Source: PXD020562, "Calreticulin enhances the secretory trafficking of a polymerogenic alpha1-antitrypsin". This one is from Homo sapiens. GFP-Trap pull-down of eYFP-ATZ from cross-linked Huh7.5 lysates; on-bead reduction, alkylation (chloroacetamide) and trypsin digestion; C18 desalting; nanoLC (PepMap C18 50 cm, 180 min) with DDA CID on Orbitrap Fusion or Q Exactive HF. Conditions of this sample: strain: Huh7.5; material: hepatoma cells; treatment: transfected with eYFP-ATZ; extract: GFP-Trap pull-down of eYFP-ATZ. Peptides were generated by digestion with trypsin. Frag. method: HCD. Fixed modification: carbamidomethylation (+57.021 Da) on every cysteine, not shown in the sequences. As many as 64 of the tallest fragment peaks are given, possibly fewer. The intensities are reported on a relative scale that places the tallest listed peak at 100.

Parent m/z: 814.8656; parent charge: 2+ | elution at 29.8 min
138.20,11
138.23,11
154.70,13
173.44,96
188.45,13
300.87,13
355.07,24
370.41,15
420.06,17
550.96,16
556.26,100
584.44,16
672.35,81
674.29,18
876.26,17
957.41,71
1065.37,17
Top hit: EEGSRDPADPSQQGR (0.60)
Annotation: 672.35 y6, 674.29 b6, 957.41 b9